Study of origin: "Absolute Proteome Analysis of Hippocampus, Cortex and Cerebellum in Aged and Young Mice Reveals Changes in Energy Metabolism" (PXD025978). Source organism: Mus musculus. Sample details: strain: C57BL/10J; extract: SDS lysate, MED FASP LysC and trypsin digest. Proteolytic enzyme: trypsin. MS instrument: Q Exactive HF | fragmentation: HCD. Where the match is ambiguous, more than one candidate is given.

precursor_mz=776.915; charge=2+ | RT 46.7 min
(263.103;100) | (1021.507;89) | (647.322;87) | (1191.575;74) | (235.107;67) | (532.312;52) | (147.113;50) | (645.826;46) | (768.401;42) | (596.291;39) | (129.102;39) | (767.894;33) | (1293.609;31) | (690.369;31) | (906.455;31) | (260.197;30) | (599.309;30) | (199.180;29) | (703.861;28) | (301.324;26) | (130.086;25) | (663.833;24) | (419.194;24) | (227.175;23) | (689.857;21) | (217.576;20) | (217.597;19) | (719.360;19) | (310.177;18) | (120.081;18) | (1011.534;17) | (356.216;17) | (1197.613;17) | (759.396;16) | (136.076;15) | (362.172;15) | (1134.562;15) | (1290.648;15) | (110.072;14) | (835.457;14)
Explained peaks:
mz,ion
147.113,y1
260.197,y2
532.312,y5
1011.534,y9
1197.613,y10
599.309,y10^2
663.833,y11^2
227.175,b2
356.216,b3
835.457,b6
647.322,b11^2
703.861,b12^2
129.102,y1-H2O
130.086,y1-NH3
199.180,a2
768.401,prec-NH3^2
110.072,imm. H
Rank 1: LLEWHRAN[Deamidated]SANLK
Estimated confidence: 98%
Runners-up: none in contention
Chemical formula: C69H109N21O20 | Matched intensity: 41% | Bonds covered: 7 of 12